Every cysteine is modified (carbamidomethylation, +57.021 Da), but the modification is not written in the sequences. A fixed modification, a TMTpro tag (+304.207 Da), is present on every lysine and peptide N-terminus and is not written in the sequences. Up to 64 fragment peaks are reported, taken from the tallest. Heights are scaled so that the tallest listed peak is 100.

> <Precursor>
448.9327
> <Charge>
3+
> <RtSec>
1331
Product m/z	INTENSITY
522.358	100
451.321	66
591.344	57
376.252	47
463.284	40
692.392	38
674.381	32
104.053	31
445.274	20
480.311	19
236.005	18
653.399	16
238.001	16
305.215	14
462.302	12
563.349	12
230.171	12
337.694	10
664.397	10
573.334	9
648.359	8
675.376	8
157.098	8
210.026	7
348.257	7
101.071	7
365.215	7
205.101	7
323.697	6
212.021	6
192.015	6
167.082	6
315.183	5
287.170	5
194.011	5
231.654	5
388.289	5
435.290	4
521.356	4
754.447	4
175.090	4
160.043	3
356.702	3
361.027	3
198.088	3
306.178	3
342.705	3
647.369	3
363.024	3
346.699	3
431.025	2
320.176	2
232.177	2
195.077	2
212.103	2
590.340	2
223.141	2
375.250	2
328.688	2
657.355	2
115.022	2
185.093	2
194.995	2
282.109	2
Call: ASQTMAK (prob. 0.99)
Mods: only the fixed ones
Calculated mass: 1343.7728 Da
Share of listed intensity explained: 68%
Bond coverage: 6 of 6
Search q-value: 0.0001
Source protein: NADH-ubiquinone oxidoreductase 75 kDa subunit, mitochondrial (Ndufs1, Q91VD9)
Taxon: Mus musculus
What each peak is: 451.32 y_1 +K, 522.36 y_2 +A, 653.40 y_3 +M, 754.45 y_4 +T, 376.25 b_1 +A, 463.28 b_2 +S, 591.34 b_3 +Q, 692.39 b_4 +T, 445.27 b_2-H2O, 573.33 b_3-H2O, 674.38 b_4-H2O, 348.26 a_1, 435.29 a_2, 563.35 a_3, 664.40 a_4, 101.07 Q immonium, 104.05 M immonium, 305.22 tag ion

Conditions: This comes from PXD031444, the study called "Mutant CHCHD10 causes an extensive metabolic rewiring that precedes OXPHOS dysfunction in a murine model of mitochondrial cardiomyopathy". Taxon: Mus musculus. The digesting enzyme was trypsin. The peptide ions were fragmented by HCD; the mass spectrometer was Orbitrap Fusion Lumos.